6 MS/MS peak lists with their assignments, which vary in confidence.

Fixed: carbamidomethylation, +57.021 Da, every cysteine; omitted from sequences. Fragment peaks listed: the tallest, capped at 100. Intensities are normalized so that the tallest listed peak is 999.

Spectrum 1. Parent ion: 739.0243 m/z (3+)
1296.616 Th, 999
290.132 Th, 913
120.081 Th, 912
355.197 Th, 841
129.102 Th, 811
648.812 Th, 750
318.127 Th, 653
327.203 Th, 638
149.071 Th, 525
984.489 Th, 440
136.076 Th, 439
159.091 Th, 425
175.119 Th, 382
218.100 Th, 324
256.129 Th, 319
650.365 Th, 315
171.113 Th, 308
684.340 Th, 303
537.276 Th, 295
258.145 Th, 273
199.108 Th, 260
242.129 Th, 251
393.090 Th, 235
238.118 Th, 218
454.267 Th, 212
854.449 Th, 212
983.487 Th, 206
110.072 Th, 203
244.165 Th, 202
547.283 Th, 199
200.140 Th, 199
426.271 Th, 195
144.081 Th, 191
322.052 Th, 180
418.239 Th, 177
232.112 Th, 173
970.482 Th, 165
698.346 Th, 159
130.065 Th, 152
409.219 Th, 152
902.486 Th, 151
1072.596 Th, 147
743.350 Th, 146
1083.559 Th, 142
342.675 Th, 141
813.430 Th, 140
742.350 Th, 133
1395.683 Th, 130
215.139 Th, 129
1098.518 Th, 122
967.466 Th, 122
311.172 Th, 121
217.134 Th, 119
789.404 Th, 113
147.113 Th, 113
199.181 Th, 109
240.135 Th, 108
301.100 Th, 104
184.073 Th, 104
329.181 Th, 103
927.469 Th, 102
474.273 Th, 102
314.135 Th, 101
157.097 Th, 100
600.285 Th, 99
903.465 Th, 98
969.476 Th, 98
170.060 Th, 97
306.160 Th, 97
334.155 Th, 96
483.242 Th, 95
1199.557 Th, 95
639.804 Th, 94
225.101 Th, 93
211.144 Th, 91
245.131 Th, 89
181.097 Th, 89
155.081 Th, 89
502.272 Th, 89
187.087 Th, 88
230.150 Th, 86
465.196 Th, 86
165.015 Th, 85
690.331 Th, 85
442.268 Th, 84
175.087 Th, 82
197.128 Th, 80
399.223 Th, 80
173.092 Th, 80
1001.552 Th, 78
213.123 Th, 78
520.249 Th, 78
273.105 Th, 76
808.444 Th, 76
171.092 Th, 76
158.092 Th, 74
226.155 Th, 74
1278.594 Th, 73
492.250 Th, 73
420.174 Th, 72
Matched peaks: 175.119 -> y1; 418.239 -> y4; 547.283 -> y5; 684.340 -> y6; 342.675 -> y6^2; 854.449 -> y8; 983.487 -> y9; 492.250 -> y9^2; 1098.518 -> y10; 1199.557 -> y11; 600.285 -> y11^2; 1296.616 -> y12; 648.812 -> y12^2; 1395.683 -> y13; 698.346 -> y13^2; 318.127 -> b2; 465.196 -> b3; 158.092 -> y1-NH3; 483.242 -> y9-H2O^2; 1278.594 -> y12-H2O; 639.804 -> y12-H2O^2; 290.132 -> a2; 238.118 -> internal PTG-H2O; 240.135 -> internal TGV-H2O; 256.129 -> internal PTG; 258.145 -> internal TGV; 314.135 -> internal PTD; 355.197 -> internal PTGV; 454.267 -> internal PTGVV; 110.072 -> immonium H; 120.081 -> immonium F; 159.091 -> immonium W; 984.489 -> y9 isotope
Proposed peptides:
#1 WMFPTGVVPTDEGLHETAAR as its M+1 isotope (99%)
Formula: C99H148N26O30S
Calculated mass: 2213.0575 Da
Share of listed intensity explained: 49%
Precursor neutral mass: 2214.051 Da (M+1 peak)
Residues whose order the peaks leave open: W1-M2, P4-V7, G13-L14, T17-A19

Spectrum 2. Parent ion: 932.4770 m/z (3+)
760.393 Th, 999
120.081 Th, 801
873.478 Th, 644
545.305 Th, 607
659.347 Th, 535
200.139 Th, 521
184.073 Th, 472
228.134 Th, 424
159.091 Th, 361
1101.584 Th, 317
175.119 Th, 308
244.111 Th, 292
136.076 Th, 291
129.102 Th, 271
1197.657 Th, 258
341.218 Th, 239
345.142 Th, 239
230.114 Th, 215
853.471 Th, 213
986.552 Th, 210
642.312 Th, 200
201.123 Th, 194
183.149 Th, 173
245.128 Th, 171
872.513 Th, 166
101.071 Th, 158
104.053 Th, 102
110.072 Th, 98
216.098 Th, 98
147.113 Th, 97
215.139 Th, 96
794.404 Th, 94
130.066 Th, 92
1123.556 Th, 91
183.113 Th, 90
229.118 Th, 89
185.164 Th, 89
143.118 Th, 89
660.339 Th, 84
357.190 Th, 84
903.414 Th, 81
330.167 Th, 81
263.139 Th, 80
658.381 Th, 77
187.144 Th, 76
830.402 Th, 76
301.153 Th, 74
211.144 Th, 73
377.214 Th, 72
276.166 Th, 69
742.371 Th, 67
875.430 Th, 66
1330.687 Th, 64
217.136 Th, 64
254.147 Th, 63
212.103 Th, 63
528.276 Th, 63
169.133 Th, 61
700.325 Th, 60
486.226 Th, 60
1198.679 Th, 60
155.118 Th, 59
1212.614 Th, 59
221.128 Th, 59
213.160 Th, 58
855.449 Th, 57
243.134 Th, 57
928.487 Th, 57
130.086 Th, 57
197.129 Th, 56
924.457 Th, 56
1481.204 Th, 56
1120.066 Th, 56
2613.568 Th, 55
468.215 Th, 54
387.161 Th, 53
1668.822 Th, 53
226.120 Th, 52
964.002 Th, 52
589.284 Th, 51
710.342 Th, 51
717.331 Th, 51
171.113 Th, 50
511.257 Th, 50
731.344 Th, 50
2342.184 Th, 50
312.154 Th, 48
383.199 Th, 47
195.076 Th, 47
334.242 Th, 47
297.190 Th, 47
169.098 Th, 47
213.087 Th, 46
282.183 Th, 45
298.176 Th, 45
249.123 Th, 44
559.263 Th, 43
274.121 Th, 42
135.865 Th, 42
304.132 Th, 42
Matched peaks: 175.119 -> y1; 276.166 -> y2; 377.214 -> y3; 545.305 -> y5; 659.347 -> y6; 760.393 -> y7; 873.478 -> y8; 986.552 -> y9; 1101.584 -> y10; 1330.687 -> y12; 244.111 -> b2; 357.190 -> b3; 559.263 -> b5; 717.331 -> b7; 903.414 -> b8; 528.276 -> y5-NH3; 742.371 -> y7-H2O; 1212.614 -> y11-NH3; 642.312 -> b6-H2O; 143.118 -> internal GI-CO; 169.098 -> internal PA; 171.113 -> internal GI; 187.144 -> internal LT-CO; 197.129 -> internal LT-H2O; 201.123 -> internal DL-CO; 212.103 -> internal NP; 215.139 -> internal LT; 216.098 -> internal TN; 221.128 -> internal TF-CO; 229.118 -> internal DL; 230.114 -> internal TQ; 249.123 -> internal TF; 304.132 -> internal MAT; 345.142 -> internal TQD; 101.071 -> immonium Q; 104.053 -> immonium M; 120.081 -> immonium F; 159.091 -> immonium W
Proposed peptides:
#1 WGIMATGWIAETFTQDLLTNPATTR as its M+1 isotope (99%)
Formula: C126H192N32O38S
Calculated mass: 2793.3796 Da
Share of listed intensity explained: 55%
Precursor neutral mass: 2794.409 Da (M+1 peak)
Residues whose order the peaks leave open: W1-G2, M4-A5, T6-G7, I9-F13, T14-Q15, P21-A22

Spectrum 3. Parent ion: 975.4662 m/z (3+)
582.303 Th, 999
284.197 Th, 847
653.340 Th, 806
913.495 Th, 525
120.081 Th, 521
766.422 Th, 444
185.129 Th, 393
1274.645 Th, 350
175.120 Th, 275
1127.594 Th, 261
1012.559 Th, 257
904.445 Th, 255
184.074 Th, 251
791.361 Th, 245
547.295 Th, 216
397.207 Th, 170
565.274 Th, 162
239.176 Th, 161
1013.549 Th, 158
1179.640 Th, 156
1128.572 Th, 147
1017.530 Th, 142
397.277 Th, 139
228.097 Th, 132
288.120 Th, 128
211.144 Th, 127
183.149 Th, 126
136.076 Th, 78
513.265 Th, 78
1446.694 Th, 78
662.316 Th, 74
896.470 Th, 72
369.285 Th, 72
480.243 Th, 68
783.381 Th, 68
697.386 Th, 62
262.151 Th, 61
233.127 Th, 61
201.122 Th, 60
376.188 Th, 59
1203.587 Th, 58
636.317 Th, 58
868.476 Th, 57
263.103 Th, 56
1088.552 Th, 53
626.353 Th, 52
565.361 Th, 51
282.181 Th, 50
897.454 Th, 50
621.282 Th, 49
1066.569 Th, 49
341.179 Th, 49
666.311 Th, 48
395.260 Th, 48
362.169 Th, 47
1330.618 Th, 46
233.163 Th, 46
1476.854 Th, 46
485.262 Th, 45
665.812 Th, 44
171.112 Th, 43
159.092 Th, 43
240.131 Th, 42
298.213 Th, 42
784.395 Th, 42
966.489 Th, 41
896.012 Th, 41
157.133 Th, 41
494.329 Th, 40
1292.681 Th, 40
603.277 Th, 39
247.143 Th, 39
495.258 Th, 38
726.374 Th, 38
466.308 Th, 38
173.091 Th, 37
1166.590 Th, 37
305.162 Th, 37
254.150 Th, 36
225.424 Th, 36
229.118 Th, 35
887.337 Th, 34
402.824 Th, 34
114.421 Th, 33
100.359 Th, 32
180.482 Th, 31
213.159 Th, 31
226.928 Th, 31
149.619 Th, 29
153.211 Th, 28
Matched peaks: 175.120 -> y1; 262.151 -> y2; 547.295 -> y4; 662.316 -> y5; 791.361 -> y6; 904.445 -> y7; 1017.530 -> y8; 1088.552 -> y9; 1203.587 -> y10; 1274.645 -> y11; 1446.694 -> y13; 513.265 -> b6; 626.353 -> b7; 697.386 -> b8; 1330.618 -> b14; 495.258 -> b6-H2O; 766.422 -> b9-H2O; 284.197 -> internal VIA; 298.213 -> internal AII; 120.081 -> immonium F; 159.092 -> immonium W
Proposed peptides:
#1 TGPTGVIASTMENAFATADAIIEDWVSR as its M+1 isotope (75%)
#2 TGPTGVIASTMEN[+0.9840]AFATADAIIEDWVSR (15%)
Precursor neutral mass: 2923.377 Da (M+1 peak)

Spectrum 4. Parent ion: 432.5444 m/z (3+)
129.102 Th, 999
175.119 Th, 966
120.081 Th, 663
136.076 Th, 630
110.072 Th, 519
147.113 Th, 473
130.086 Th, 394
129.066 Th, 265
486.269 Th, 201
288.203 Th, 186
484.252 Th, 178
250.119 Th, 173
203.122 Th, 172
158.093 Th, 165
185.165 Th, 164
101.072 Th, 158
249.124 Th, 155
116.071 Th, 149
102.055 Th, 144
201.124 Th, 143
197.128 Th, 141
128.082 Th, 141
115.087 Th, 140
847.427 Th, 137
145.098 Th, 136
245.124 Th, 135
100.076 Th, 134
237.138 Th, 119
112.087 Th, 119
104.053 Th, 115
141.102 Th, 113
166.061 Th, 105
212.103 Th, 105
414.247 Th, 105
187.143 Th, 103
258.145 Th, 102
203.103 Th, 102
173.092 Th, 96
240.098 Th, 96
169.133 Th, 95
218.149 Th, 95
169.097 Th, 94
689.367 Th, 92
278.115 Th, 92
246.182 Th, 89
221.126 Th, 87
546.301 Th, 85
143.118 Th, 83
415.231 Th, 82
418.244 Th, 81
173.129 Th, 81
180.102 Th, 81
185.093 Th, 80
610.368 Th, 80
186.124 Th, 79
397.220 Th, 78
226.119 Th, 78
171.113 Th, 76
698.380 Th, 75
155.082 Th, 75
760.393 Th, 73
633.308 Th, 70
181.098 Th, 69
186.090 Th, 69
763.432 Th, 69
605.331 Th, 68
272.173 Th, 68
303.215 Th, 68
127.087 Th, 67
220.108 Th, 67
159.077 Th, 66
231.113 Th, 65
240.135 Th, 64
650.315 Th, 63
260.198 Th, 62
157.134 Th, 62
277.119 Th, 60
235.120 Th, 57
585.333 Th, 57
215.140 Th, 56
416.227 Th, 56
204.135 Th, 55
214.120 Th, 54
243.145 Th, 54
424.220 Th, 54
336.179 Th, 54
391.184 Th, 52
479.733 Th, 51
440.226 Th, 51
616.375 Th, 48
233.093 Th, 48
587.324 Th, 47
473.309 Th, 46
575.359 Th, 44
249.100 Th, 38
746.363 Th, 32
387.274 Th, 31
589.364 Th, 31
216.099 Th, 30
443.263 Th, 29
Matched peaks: 175.119 -> y1; 303.215 -> y2; 546.301 -> y4; 689.367 -> y5; 760.393 -> y6; 847.427 -> y7; 424.220 -> y7^2; 173.092 -> b2; 158.093 -> y1-NH3; 414.247 -> y3-NH3; 336.179 -> y5-H2O^2; 479.733 -> y8-H2O^2; 155.082 -> b2-H2O; 145.098 -> a2; 101.072 -> immonium Q; 102.055 -> immonium E; 112.087 -> immonium R-NH3; 120.081 -> immonium F
Proposed peptides:
#1 ATFESAE[+14.0157]DQKR (85%)
#2 anything else (15%)
Formula: C54H86N16O21
Calculated mass: 1294.6153 Da
Precursor error: -3.1 ppm
Share of listed intensity explained: 25%
Precursor neutral mass: 1294.611 Da
Residues whose order the peaks leave open: A1-T2, F3-E4, D8-Q9

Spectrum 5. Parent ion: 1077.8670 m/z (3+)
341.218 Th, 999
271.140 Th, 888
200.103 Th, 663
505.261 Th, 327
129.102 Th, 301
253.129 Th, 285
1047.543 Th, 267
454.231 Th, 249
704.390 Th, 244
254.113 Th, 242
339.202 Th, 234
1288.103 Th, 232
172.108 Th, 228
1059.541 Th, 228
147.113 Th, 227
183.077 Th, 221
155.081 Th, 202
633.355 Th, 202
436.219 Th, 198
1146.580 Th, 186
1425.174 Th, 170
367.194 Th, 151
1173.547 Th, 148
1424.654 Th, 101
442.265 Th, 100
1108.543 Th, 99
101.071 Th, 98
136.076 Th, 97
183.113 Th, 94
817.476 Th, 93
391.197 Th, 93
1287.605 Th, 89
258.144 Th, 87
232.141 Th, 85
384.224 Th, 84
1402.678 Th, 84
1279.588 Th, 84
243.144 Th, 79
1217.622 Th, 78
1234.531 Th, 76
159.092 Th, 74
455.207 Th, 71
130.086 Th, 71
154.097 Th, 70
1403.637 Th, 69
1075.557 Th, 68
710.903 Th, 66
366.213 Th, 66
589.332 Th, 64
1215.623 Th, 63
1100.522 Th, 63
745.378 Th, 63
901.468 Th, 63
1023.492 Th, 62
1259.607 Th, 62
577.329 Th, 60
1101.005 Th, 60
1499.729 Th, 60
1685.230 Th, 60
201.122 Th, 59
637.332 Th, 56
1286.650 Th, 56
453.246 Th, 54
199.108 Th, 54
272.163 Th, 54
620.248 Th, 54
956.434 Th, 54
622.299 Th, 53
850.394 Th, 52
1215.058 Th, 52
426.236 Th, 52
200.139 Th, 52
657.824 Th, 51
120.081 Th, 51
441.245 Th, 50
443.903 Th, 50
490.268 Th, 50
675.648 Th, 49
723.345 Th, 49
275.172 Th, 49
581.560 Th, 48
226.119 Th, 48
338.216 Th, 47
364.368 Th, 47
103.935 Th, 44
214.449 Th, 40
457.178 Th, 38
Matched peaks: 147.113 -> y1; 275.172 -> y2; 505.261 -> y4; 633.355 -> y5; 704.390 -> y6; 817.476 -> y7; 1075.557 -> y9; 1146.580 -> y10; 1217.622 -> y11; 1108.543 -> y20^2; 1287.605 -> y24^2; 200.103 -> b2; 271.140 -> b3; 384.224 -> b4; 129.102 -> y1-H2O; 130.086 -> y1-NH3; 258.144 -> y2-NH3; 183.077 -> b2-NH3; 253.129 -> b3-H2O; 254.113 -> b3-NH3; 366.213 -> b4-H2O; 367.194 -> b4-NH3; 453.246 -> b5-H2O; 454.231 -> b5-NH3; 101.071 -> a1; 172.108 -> a2; 243.144 -> a3; 183.113 -> internal LS-H2O; 200.139 -> internal AK; 201.122 -> internal LS; 442.265 -> internal AELK; 159.092 -> immonium W; 1288.103 -> y24^2 isotope
Proposed peptides:
#1 QAALSWGATEGQAELKDEQAAEEIAKTEQK as its M+1 isotope (35%)
#2 QAALSWGATEGQ[+0.9840]AELKDEQAAEEIAKTEQK (30%)
#3 QAALSWGATEGQAELKDEQ[+0.9840]AAEEIAKTEQK (20%)
Precursor neutral mass: 3230.579 Da (M+1 peak)

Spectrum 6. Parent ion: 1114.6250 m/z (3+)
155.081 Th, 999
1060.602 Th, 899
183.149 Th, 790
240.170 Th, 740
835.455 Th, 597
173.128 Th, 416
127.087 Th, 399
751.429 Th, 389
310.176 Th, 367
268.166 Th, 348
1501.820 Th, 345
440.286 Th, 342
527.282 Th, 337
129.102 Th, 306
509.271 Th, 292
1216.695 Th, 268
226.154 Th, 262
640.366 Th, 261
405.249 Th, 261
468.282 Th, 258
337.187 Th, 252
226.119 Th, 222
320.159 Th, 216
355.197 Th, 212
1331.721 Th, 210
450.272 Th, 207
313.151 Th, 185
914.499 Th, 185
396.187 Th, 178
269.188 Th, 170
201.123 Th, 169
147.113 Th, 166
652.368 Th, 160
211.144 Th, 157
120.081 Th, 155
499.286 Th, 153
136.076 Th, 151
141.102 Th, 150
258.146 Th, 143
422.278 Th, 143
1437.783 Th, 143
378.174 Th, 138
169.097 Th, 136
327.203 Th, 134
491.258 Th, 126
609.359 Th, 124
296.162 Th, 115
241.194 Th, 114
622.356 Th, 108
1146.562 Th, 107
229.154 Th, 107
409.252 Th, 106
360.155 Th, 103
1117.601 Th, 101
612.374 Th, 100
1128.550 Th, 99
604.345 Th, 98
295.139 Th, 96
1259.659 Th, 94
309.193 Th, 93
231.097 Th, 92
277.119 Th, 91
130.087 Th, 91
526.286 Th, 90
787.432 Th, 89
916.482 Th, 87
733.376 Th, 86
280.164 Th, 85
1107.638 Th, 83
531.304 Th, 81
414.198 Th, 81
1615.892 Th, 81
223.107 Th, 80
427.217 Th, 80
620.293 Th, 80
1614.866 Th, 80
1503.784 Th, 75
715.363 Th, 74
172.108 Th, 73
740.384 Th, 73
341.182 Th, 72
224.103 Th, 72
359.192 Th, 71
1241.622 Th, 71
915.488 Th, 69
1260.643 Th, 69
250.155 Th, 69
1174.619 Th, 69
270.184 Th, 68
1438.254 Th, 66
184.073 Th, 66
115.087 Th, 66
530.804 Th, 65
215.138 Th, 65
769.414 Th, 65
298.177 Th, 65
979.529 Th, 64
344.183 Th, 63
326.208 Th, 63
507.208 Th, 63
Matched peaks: 147.113 -> y1; 310.176 -> y2; 609.359 -> y5; 835.455 -> y7; 1060.602 -> y9; 530.804 -> y9^2; 1216.695 -> y11; 1331.721 -> y12; 1501.820 -> y14; 1117.601 -> y20^2; 201.123 -> b2; 258.146 -> b3; 355.197 -> b4; 468.282 -> b5; 1107.638 -> b12; 129.102 -> y1-H2O; 130.087 -> y1-NH3; 337.187 -> b4-H2O; 450.272 -> b5-H2O; 173.128 -> a2; 327.203 -> a4; 440.286 -> a5; 226.119 -> internal PAG; 268.166 -> internal IGP; 313.151 -> internal PAGS; 344.183 -> internal TEL; 359.192 -> internal GSTL; 414.198 -> internal PAGST; 422.278 -> internal VPKP; 427.217 -> internal PESI; 507.208 -> internal FETE; 526.286 -> internal PESIV; 527.282 -> internal PAGSTL; 652.368 -> internal PKPESI; 120.081 -> immonium F; 136.076 -> immonium Y; 531.304 -> y9^2 isotope
Proposed peptides:
#1 SIGPIPAGSTLIFETELIGIDGVPKPESIVYK as its M+1 isotope (90%)
Formula: C155H250N34O47
Calculated mass: 3339.8218 Da
Share of listed intensity explained: 45%
Precursor neutral mass: 3340.853 Da (M+1 peak)
Residues whose order the peaks leave open: S1-I2, P6-I12, F13-I18, G19-I20, G22-V23, P24-K25, P26-E27, S28-V30

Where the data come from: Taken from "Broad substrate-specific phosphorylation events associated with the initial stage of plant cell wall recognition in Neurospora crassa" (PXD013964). The sample is from Neurospora crassa. Recorded for this sample: strain: FGSC 2489; genotype: wild type; medium: Vogel's salts, pre-grown on 2% sucrose; treatment: glucomannodextrins; dose: 2 mM; time: 2 minute. The digestion used trypsin. Run on Q Exactive.